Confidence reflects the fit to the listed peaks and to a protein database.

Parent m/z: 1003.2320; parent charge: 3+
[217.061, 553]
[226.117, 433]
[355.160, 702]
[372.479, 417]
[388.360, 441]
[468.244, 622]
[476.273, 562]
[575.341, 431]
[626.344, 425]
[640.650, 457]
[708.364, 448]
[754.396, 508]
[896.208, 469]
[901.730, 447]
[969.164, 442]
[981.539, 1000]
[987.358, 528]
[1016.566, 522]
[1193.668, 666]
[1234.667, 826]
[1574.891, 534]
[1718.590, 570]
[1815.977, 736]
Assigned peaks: 476.273 -> y4, 575.341 -> y5 +V, 1016.566 -> y9, 1234.667 -> y11 +AF, 626.344 -> b5, 981.539 -> b8 +QNL, 355.160 -> internal PQE, 468.244 -> internal PQEL
Possible identities:
#1 [Carbamidomethyl]-VVEQLQNLIVPQELLAFAQEIVSELK: speculative
Neutral mass: 3006.674 Da

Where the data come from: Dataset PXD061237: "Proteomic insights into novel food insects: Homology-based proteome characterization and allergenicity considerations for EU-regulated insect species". Proteolysis was carried out with trypsin. The peptides were measured on Q Exactive HF.